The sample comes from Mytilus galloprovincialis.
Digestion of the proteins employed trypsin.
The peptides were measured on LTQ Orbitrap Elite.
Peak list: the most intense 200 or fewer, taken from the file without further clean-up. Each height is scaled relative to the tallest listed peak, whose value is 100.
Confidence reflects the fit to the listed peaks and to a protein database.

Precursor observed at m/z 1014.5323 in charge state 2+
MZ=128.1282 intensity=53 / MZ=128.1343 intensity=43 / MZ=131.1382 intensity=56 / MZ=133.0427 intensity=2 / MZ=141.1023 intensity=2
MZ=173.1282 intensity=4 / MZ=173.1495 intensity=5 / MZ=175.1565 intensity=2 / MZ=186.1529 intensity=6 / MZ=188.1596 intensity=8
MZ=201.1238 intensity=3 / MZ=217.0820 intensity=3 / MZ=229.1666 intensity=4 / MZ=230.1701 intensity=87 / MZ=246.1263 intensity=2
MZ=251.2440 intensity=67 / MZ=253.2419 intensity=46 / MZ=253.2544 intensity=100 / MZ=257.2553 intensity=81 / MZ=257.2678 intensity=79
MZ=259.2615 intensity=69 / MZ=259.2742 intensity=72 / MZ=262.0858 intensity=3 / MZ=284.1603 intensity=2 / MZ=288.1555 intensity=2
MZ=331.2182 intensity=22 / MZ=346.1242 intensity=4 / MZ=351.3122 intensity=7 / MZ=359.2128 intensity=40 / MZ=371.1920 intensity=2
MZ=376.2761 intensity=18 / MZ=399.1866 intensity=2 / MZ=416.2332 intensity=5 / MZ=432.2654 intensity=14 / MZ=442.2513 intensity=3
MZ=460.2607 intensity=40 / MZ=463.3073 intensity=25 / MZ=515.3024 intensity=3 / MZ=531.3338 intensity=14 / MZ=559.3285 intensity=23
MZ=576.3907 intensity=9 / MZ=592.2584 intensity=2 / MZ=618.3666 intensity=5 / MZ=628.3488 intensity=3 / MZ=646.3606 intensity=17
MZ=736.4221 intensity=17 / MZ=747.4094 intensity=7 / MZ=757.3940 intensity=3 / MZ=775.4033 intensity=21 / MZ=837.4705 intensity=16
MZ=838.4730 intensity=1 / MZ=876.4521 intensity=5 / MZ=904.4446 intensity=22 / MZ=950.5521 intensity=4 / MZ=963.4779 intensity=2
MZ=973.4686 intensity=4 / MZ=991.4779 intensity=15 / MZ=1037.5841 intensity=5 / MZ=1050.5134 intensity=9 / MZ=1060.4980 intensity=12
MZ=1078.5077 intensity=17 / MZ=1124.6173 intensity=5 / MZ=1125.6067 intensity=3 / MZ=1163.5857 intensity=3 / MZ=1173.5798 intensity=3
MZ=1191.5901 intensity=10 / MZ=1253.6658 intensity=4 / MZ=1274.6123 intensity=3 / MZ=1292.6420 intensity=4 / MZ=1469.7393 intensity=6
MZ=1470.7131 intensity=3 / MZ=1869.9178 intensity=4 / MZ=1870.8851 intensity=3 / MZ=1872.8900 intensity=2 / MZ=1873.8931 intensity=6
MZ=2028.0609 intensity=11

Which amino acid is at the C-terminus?
Lysine, written K.

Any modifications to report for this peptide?
Yes. Mods: a TMT 6/10/11-plex tag on the N-terminus, carbamidomethylation on C11 and a TMT 6/10/11-plex tag on K14.

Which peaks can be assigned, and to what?
376.2761 (y1+ +K[TMT6plex]); 463.3073 (y2+ +S); 576.3907 (y3+ +L); 736.4221 (y4+ +C[Carbamidomethyl]); 837.4705 (y5+ +T); 950.5521 (y6+ +L); 1037.5841 (y7+ +S); 1124.6173 (y8+ +S); 1253.6658 (y9+ +E); 1469.7393 (y11+ +SE); 359.2128 (b1+ +[TMT6plex]-E); 460.2607 (b2+ +T); 559.3285 (b3+ +V); 646.3606 (b4+ +S); 775.4033 (b5+ +E); 904.4446 (b6+ +E); 991.4779 (b7+ +S); 1078.5077 (b8+ +S); 1191.5901 (b9+ +L); 1292.6420 (b10+ +T); 442.2513 (b2-H2O+); 628.3488 (b4-H2O+); 757.3940 (b5-H2O+); 973.4686 (b7-H2O+); 1060.4980 (b8-H2O+); 1173.5798 (b9-H2O+); 331.2182 (a1+); 432.2654 (a2+); 531.3338 (a3+); 618.3666 (a4+); 747.4094 (a5+); 876.4521 (a6+); 963.4779 (a7+); 1050.5134 (a8+); 2028.0609 (precursor+); 288.1555 (int TVS); 346.1242 (int SEE); 133.0427 (imm. C(cam)); 230.1701 (cleaved tag); 128.1282 (reporter ion); 128.1343 (reporter ion); 131.1382 (reporter ion); 838.4730 (y5+ iso1)

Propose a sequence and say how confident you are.
[TMT6plex]-ETVSEESSLTC[Carbamidomethyl]LSK[TMT6plex] (99%)

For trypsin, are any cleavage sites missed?
None were missed.

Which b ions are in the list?
b1, b2, b3, b4, b5, b6, b7, b8, b9 and b10.

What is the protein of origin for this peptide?
Elongation factor 2 (MGAL_10B026869, A0A8B6EYD8), residues 565 to 578.